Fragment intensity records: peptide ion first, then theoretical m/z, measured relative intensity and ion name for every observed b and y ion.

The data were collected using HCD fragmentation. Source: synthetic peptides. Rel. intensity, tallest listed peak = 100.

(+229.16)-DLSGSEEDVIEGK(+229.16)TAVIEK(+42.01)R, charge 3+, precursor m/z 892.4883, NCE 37
[175.1190,79] (y1)
[345.1971,58] (b1)
[345.2245,100] (y2)
[458.2812,50] (b2)
[474.2671,19] (y3)
[545.3132,28] (b3)
[587.3511,26] (y4)
[602.3347,29] (b4)
[608.3848,7] (y8++)
[636.8955,66] (y9++)
[686.4196,18] (y5)
[689.3668,22] (b5)
[701.4168,32] (y10++)
[757.4567,18] (y6)
[757.9588,17] (y11++)
[807.4930,50] (y12++)
[818.4093,34] (b6)
[858.5043,28] (y7)
[865.0065,12] (y13++)
[909.4803,18] (b13++)
[947.4519,11] (b7)
[960.0042,12] (b14++)
[995.5227,17] (b15++)
[1045.0569,18] (b16++)
[1062.4789,88] (b8)
[1101.5989,16] (b17++)
[1109.5918,8] (y18++)
[1161.5472,30] (b9)
[1166.1339,21] (y19++)
[1251.1730,28] (b19++)
[1272.7837,16] (y9)
[1274.6313,16] (b10)
[1401.8263,9] (y10)

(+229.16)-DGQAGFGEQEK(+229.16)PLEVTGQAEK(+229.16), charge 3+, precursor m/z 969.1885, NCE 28
[345.1971,100] (b1)
[376.2757,17] (y1)
[505.3183,7] (y2)
[530.2772,4] (b3)
[576.3555,8] (y3)
[601.3143,4] (b4)
[650.8691,4] (y10++)
[658.3358,2] (b5)
[704.4140,2] (y4)
[761.4355,10] (y5)
[803.4173,53] (b11++)
[805.4042,3] (b6)
[829.4981,21] (y11++)
[851.9437,3] (b12++)
[862.4832,15] (y6)
[894.0194,5] (y12++)
[908.4857,9] (b13++)
[958.0486,13] (y13++)
[961.5516,15] (y7)
[973.0070,20] (b14++)
[991.4683,7] (b8)
[1022.5412,12] (b15++)
[1051.0807,7] (y15++)
[1073.0651,8] (b16++)
[1090.5941,5] (y8)
[1153.1256,5] (y17++)
[1165.6051,4] (b18++)
[1188.6442,3] (y18++)
[1201.1237,3] (b19++)
[1203.6782,3] (y9)
[1248.5695,6] (b10)
[1252.6735,2] (y19++)
[1265.6449,10] (b20++)
[1281.1842,67] (y20++)
[1300.7310,25] (y10)

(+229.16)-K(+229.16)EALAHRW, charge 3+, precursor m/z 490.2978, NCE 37
[205.0972,6] (y1)
[294.2177,9] (b1++)
[358.7390,41] (b2++)
[361.1983,9] (y2)
[394.2575,34] (b3++)
[450.7996,44] (b4++)
[486.3181,100] (b5++)
[498.2572,6] (y3)
[554.8476,62] (b6++)
[569.2943,16] (y4)
[682.3784,16] (y5)
[716.4707,6] (b2)
[753.4155,28] (y6)
[787.5078,16] (b3)
[882.4581,22] (y7)
[900.5919,12] (b4)
[971.6290,25] (b5)

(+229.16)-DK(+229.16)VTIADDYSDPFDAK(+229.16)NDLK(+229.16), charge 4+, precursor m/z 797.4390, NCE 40
[345.1971,36] (b1)
[351.7312,25] (b2++)
[376.2757,81] (y1)
[401.2654,24] (b3++)
[451.7892,83] (b4++)
[489.3598,100] (y2)
[508.3312,31] (b5++)
[538.3474,5] (y5++)
[543.8498,16] (b6++)
[573.8660,57] (y6++)
[601.3633,44] (b7++)
[604.3867,16] (y3)
[631.3795,8] (y7++)
[658.8768,90] (b8++)
[702.4550,16] (b2)
[718.4297,36] (y4)
[740.4084,7] (b9++)
[753.4401,70] (y9++)
[783.9244,8] (b10++)
[801.5234,18] (b3)
[810.9535,6] (y10++)
[841.4379,27] (b11++)
[902.5712,14] (b4)
[1015.6552,7] (b5)
[1075.6876,5] (y5)
[1201.7192,12] (b7)
[1261.7516,6] (y7)
[1316.7462,17] (b8)
[1681.8685,8] (b11)

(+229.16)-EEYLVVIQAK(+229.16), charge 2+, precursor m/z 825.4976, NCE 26
[359.2128,32] (b1)
[376.2757,48] (y1)
[447.3128,55] (y2)
[488.2554,45] (b2)
[575.3714,68] (y3)
[651.3187,41] (b3)
[688.4555,77] (y4)
[764.4028,69] (b4)
[787.5239,88] (y5)
[863.4712,100] (b5)
[886.5923,57] (y6)
[962.5396,78] (b6)
[999.6764,27] (y7)
[1075.6237,43] (b7)
[1162.7397,26] (y8)
[1203.6823,28] (b8)
[1274.7194,17] (b9)
[1291.7823,20] (y9)

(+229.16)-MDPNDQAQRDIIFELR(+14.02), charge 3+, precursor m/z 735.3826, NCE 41
[189.1346,69] (y1)
[302.2187,75] (y2)
[361.2107,19] (b1)
[431.2613,4] (y3)
[476.2376,100] (b2)
[538.3166,1] (y8++)
[573.2904,5] (b3)
[578.3297,10] (y4)
[637.8644,1] (y10++)
[687.3333,8] (b4)
[691.4138,10] (y5)
[700.8250,12] (b10++)
[701.8937,9] (y11++)
[757.3669,8] (b11++)
[802.3603,19] (b5)
[804.4978,9] (y6)
[813.9090,5] (b12++)
[864.9550,12] (y14++)
[887.4432,2] (b13++)
[919.5247,8] (y7)
[930.4188,4] (b6)
[951.9645,2] (b14++)
[1001.4559,2] (b7)

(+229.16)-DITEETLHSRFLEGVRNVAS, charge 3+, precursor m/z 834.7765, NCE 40
[106.0499,5] (y1)
[177.0870,5] (y2)
[345.1971,100] (b1)
[458.2812,36] (b2)
[546.2994,12] (y5)
[559.3289,28] (b3)
[584.8060,10] (b8++)
[645.3679,5] (y6)
[667.8624,6] (y12++)
[688.3715,47] (b4)
[702.3893,51] (y7)
[706.3726,18] (b10++)
[736.3918,9] (y13++)
[779.9068,7] (b11++)
[792.9339,8] (y14++)
[817.4141,63] (b5)
[831.4319,14] (y8)
[836.4488,13] (b12++)
[843.4577,13] (y15++)
[900.9701,18] (b13++)
[907.9790,9] (y16++)
[918.4617,57] (b6)
[929.4808,27] (b14++)
[944.5160,17] (y9)
[979.0151,8] (b15++)
[1023.0242,8] (y18++)
[1031.5458,23] (b7)
[1079.5662,12] (y19++)
[1091.5844,26] (y10)

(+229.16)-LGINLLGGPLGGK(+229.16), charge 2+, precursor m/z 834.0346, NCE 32
[343.2543,32] (b1)
[376.2757,12] (y1)
[400.2757,18] (b2)
[433.2972,12] (y2)
[490.3187,34] (y3)
[513.3598,34] (b3)
[603.4027,3] (y4)
[627.4027,37] (b4)
[700.4555,33] (y5)
[740.4868,51] (b5)
[757.4769,34] (y6)
[814.4984,100] (y7)
[853.5709,66] (b6)
[910.5923,26] (b7)
[927.5825,51] (y8)
[967.6138,27] (b8)
[1040.6665,16] (y9)
[1064.6665,1] (b9)
[1154.7095,32] (y10)
[1177.7506,14] (b10)
[1234.7721,7] (b11)
[1267.7936,6] (y11)
[1291.7936,5] (b12)
[1324.8149,29] (y12)

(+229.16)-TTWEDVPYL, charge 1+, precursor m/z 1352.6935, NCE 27
[331.2179,3] (b1)
[392.2180,3] (y3)
[432.2656,4] (b2)
[491.2864,1] (y4)
[618.3448,6] (b3)
[747.3875,11] (b4)
[862.4144,81] (b5)
[961.4828,100] (b6)
[1058.5356,5] (b7)
[1221.5989,6] (b8)

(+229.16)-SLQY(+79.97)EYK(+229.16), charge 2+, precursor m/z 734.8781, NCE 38
[317.2022,100] (b1)
[376.2757,81] (y1)
[430.2863,61] (b2)
[539.3391,73] (y2)
[558.3448,66] (b3)
[668.3817,33] (y3)
[801.3745,25] (b4)
[911.4113,33] (y4)
[930.4171,40] (b5)
[1039.4698,11] (y5)
[1093.4805,19] (b6)
[1152.5540,24] (y6)

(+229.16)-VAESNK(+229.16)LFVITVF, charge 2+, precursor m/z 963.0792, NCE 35
[166.0863,1] (y1)
[265.1547,2] (y2)
[329.2386,11] (b1)
[400.2757,5] (b2)
[529.3184,7] (b3)
[544.3292,13] (b6++)
[600.8713,32] (b7++)
[616.3503,2] (b4)
[674.4055,90] (b8++)
[723.9397,100] (b9++)
[730.3933,2] (b5)
[780.4817,58] (b10++)
[831.0056,39] (b11++)
[880.5397,5] (b12++)
[1087.6511,3] (b6)
[1200.7352,4] (b7)
[1347.8037,5] (b8)
[1446.8721,3] (b9)
[1559.9562,1] (b10)
[1596.9199,1] (y12)

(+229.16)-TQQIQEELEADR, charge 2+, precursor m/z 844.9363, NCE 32
[175.1190,100] (y1)
[290.1459,4] (y2)
[331.2179,33] (b1)
[361.1830,39] (y3)
[459.2765,28] (b2)
[490.2256,7] (y4)
[587.3350,42] (b3)
[603.3097,30] (y5)
[700.4191,38] (b4)
[732.3522,23] (y6)
[828.4777,34] (b5)
[861.3948,12] (y7)
[957.5203,27] (b6)
[989.4534,21] (y8)
[1086.5629,47] (b7)
[1102.5375,24] (y9)
[1199.6470,15] (b8)
[1230.5961,16] (y10)
[1328.6896,26] (b9)
[1358.6547,28] (y11)
[1399.7267,8] (b10)
[1514.7535,44] (b11)